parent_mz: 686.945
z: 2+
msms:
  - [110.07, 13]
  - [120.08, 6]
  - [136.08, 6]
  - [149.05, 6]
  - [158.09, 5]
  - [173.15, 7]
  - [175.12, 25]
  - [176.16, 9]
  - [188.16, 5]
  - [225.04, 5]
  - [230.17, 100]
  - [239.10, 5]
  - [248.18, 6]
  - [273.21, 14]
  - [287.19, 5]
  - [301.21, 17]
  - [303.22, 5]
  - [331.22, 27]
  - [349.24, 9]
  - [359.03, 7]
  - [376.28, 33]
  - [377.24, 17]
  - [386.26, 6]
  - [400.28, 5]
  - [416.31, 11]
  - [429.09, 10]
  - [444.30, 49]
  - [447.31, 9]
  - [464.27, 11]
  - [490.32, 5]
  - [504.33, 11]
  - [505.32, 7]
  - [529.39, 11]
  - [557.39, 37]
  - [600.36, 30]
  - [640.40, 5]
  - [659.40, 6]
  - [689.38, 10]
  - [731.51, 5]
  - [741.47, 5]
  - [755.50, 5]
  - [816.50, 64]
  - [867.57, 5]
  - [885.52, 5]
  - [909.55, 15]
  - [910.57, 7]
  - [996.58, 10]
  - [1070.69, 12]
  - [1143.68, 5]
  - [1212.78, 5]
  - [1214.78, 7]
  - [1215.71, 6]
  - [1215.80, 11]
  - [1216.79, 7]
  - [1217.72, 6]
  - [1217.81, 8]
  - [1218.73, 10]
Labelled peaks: y1 376.28, y2 505.32, y5 816.50, b1 331.22, b2 444.30, b3 557.39, a1 303.22, a2 416.31, a3 529.39, whole tag 230.17
First choice: (+229.16)-TLIPTLEK(+229.16), probability 98%
Monoisotopic mass: 1371.8743 Da
Intensity explained: 46%
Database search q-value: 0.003
Measured neutral mass: 1371.875 Da
Order not shown by the fragments: P4-L6

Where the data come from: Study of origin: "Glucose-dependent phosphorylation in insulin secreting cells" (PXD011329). The material is from Rattus norvegicus. Sample details: strain: INS-1E; material: cell lysate; medium: Krebs-Ringer bicarbonate HEPES buffer; multiplexed conditions: high glucose 16.7 mM and low glucose 2.5 mM at 5, 30 and 60 min. The sample was digested using trypsin. The spectra were recorded on LTQ Orbitrap Elite.